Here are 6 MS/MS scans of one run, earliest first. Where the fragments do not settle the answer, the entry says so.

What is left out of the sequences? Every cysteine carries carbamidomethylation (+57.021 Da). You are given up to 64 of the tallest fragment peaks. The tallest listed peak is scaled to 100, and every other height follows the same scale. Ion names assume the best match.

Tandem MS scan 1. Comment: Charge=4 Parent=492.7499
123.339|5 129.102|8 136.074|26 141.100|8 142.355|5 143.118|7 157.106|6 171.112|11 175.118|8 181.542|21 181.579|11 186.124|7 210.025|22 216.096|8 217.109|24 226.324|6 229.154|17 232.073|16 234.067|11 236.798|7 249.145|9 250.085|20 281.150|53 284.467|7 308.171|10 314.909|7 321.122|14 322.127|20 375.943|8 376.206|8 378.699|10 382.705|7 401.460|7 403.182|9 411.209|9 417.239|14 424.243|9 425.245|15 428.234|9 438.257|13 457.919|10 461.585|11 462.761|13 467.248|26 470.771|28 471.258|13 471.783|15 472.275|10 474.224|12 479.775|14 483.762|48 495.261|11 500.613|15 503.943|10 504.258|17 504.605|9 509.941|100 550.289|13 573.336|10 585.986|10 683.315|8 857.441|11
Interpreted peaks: no assignments
Rank 1: no reliable match

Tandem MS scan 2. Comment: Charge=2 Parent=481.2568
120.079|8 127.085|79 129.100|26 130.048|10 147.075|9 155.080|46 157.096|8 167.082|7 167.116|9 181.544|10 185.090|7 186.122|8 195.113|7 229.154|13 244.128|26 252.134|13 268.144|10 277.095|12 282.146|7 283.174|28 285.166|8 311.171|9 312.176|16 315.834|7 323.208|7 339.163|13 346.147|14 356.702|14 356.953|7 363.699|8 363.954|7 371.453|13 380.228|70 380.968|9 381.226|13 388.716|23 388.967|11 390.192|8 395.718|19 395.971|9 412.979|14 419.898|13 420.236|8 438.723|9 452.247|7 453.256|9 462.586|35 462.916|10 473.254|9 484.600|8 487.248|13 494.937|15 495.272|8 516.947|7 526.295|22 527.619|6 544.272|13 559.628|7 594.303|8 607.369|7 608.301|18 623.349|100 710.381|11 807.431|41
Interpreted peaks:
- 127.085: a2
- 130.048: y1-NH3
- 147.075: y1
- 155.080: b2
- 244.128: y2
- 252.134: b3
- 283.174: internal PGK
- 311.171: a4
- 312.176: y6++
- 339.163: b4
- 380.228: internal PPGK
- 526.295: y5
- 623.349: y6
- 710.381: y7
- 807.431: y8
Rank 1: GPPSPPGKPQ, 95%
PTMs: none; Bonds covered: 6 of 9; Taxon: Homo sapiens

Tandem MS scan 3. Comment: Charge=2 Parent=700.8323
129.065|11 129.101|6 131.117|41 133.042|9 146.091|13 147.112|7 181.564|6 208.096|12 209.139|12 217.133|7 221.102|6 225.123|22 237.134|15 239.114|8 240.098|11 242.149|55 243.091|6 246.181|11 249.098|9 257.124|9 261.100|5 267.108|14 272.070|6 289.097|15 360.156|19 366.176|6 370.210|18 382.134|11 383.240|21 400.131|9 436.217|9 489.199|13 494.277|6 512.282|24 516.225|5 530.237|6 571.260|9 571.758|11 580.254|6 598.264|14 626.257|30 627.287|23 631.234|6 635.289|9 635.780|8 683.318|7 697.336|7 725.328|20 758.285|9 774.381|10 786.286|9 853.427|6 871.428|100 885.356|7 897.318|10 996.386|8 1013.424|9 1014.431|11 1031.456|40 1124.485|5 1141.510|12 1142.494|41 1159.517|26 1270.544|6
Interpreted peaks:
- 129.101: y1-H2O
- 133.042: imm. C(cam)
- 147.112: y1
- 209.139: internal HV-CO
- 225.123: b2-NH3
- 237.134: internal HV
- 239.114: internal EH-CO
- 242.149: b2
- 246.181: y2
- 249.098: internal EH-H2O
- 257.124: internal QQ
- 261.100: internal QC-CO
- 267.108: internal EH
- 289.097: internal QC
- 360.156: internal PFD
- 366.176: internal EHV
- 370.210: b3
- 382.134: internal DEH
- 383.240: y3
- 436.217: y7++
- 489.199: internal PFDE
- 494.277: y4-H2O
- 512.282: y4
- 530.237: b4
- 571.260: y9-H2O++
- 571.758: y9-H2O++ M+1
- 580.254: y9++
- 626.257: internal PFDEH
- 627.287: b5
- 635.289: y10-H2O++
- 635.780: y10-NH3++
- 725.328: internal PFDEHV
- 774.381: y6
- 853.427: y7-H2O
- 871.428: y7
- 1014.431: y8-NH3
- 1031.456: y8
- 1141.510: y9-H2O
- 1142.494: y9-NH3
- 1159.517: y9
- 1270.544: y10-NH3
Rank 1: LQQCPFDEHVK, 98%
PTMs: only the fixed ones; Bonds covered: 8 of 10; Taxon: Bos taurus

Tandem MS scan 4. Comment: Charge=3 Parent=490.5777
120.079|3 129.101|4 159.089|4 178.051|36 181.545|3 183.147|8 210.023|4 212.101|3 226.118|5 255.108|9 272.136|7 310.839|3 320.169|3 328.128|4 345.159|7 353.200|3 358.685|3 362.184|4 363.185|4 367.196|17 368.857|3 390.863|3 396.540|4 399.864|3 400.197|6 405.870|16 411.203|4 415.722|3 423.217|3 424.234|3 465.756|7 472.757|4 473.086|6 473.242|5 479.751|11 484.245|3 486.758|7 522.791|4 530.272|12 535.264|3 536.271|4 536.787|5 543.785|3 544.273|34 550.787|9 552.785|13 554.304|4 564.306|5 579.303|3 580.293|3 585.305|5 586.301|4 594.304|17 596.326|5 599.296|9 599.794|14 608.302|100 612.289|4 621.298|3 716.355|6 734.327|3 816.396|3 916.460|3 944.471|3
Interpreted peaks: no assignments
Rank 1: no reliable match

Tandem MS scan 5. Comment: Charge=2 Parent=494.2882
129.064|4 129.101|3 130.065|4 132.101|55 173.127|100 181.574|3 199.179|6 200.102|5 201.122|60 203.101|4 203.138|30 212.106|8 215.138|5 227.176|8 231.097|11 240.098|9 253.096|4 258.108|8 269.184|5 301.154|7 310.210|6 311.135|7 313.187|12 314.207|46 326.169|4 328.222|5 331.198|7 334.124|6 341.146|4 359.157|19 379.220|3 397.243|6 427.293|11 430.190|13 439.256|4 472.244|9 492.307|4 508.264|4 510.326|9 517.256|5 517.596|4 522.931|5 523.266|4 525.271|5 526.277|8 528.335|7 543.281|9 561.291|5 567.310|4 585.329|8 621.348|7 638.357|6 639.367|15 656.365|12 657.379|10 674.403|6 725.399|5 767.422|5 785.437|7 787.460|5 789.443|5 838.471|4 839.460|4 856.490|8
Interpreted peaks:
- 132.101: y1
- 173.127: a2
- 199.179: internal IL-CO
- 200.102: internal QA
- 201.122: b2
- 203.101: internal TE-CO
- 203.138: y2
- 215.138: internal LT
- 227.176: internal IL
- 231.097: internal TE
- 240.098: internal EQ-H2O
- 258.108: internal EQ
- 310.210: internal LLT-H2O
- 313.187: y3-H2O
- 314.207: b3
- 328.222: internal LLT
- 331.198: y3
- 341.146: internal TEQ-H2O
- 359.157: internal TEQ
- 427.293: b4
- 430.190: internal TEQA
- 510.326: b5-H2O
- 528.335: b5
- 543.281: y5-H2O
- 561.291: y5
- 639.367: b6-H2O
- 656.365: y6-H2O
- 657.379: b6
- 767.422: b7-H2O
- 785.437: b7
- 787.460: y7
- 838.471: b8-H2O
- 839.460: b8-NH3
- 856.490: b8
Rank 1: SILLTEQAL, 98%
PTMs: none; Bonds covered: 7 of 8; Taxon: Homo sapiens

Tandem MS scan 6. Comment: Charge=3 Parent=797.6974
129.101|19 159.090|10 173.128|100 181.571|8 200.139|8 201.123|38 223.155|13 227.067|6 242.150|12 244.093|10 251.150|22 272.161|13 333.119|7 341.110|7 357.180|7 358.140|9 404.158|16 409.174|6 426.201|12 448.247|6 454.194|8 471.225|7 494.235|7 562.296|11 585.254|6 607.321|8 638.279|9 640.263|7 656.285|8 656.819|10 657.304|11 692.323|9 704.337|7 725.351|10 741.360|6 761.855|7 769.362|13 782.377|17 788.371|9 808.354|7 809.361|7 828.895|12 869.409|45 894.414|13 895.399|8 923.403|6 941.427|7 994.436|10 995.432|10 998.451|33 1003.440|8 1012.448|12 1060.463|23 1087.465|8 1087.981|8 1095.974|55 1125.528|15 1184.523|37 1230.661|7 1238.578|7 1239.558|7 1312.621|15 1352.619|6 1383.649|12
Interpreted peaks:
- 173.128: a2
- 200.139: y2-H2O
- 201.123: b2
- 272.161: b3
- 562.296: y5-NH3
- 809.361: y7
- 994.436: y18-H2O++
- 1003.440: y18++
- 1060.463: y19++
- 1087.465: b20++
- 1095.974: y20++
- 1239.558: y11
- 1352.619: y12
Rank 1: LSANADHMAQIEGLMDDVDFKA, 70% / other, 30%

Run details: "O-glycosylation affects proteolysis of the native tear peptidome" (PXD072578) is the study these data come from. The specimen is from Homo sapiens. Digestion enzyme: none used. Acquisition details: instrument Orbitrap Eclipse, fragmentation HCD.